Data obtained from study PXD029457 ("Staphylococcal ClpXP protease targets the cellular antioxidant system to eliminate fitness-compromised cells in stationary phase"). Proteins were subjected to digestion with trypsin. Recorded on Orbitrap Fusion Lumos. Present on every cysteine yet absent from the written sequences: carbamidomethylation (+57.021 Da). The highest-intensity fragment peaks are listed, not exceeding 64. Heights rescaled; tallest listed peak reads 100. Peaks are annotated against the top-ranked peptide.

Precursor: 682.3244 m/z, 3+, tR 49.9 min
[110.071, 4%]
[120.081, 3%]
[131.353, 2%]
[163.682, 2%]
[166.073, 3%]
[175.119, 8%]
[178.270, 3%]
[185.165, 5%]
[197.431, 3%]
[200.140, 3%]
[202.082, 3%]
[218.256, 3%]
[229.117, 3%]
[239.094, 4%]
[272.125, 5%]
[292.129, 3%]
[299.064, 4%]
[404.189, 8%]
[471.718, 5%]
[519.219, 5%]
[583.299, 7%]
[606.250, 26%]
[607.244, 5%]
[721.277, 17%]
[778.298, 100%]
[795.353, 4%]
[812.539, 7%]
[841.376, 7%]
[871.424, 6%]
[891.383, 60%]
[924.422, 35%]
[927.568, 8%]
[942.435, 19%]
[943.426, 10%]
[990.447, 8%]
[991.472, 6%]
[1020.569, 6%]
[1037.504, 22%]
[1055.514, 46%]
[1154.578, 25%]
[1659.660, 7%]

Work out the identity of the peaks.
| m/z | ion |
|---|---|
| 778.30 | y7 |
| 891.38 | y8 |
| 1055.51 | b9 |
| 924.42 | b8-H2O |
| 606.25 | y5 |
| 1154.58 | b10 |
| 1037.50 | b9-H2O |
| 942.44 | b8 |
| 721.28 | y6 |
| 404.19 | y3 |
| 175.12 | y1 |
| 990.45 | y9 |
| 583.30 | b5 |
| 841.38 | b7 |
| 471.72 | b8²⁺ |
| 519.22 | y4 |
| 110.07 | imm H |
| 120.08 | imm F |

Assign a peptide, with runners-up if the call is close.
FGIHQEETLVIGDSDNDR (99%)

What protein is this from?
Cof-type HAD-IIB family hydrolase (DQU50_14295, A0AAX2YX83), residues 221 to 238 (shared; other genes: 8).

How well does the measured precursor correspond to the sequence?
From the calculated m/z, 682.3239, an error of +0.8 ppm follows.

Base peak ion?
m/z 778.298 is assigned as y7, that is, the last 7 residues (GDSDNDR), charge 1+.

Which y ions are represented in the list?
y1, y3, y4, y5, y6, y7, y8 and y9.